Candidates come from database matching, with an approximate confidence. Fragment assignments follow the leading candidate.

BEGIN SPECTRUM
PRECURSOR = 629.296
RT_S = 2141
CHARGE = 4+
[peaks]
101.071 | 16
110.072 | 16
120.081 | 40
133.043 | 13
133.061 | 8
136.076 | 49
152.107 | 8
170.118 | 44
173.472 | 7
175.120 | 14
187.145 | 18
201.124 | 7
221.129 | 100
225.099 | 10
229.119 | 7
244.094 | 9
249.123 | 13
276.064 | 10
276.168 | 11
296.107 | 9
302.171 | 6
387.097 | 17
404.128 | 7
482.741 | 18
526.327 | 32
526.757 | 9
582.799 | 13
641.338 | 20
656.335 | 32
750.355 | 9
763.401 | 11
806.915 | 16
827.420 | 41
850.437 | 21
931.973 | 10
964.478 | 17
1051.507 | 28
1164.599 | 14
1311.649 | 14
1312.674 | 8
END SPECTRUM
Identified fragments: 175.120 y1 +R | 276.168 y2 +T | 641.338 y5 +DHI | 827.420 y6 +W | 964.478 y7 +H | 482.741 y7^2 | 1051.507 y8 +S | 1164.599 y9 +L | 582.799 y9^2 | 1311.649 y10 +F | 656.335 y10^2 | 763.401 y11^2 +K[hydroxyisobutyryl] | 806.915 y12^2 +S | 850.437 y13^2 +S | 931.973 y14^2 +Y | 249.123 b2 +TF | 221.129 a2 | 201.124 int(LS) | 225.099 int(SH) | 244.094 int(QD) | 276.064 int(DC[Carbamidomethyl]) | 302.171 int(SK[hydroxyisobutyryl]) | 404.128 int(QDC[Carbamidomethyl]) | 101.071 immonium Q | 110.072 immonium H | 120.081 immonium F | 133.043 immonium C(cam) | 136.076 immonium Y
Rank 1: TFQDC[Carbamidomethyl]YSSK[hydroxyisobutyryl]FLSHWDHITR
Probability: 0.90
Not ruled out: nothing close
Mods: carbamidomethylation on C5 and hydroxyisobutyrylation on K9
Intensity explained: 77%
Backbone bonds with an ion: 13 of 18
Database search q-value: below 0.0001
Observed mass: 2513.155 Da

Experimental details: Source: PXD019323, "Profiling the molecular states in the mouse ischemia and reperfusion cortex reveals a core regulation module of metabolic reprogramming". Taxonomy: Mus musculus. Cleaved with trypsin. Tandem mass spectra were obtained on Q Exactive Plus by means of HCD fragmentation.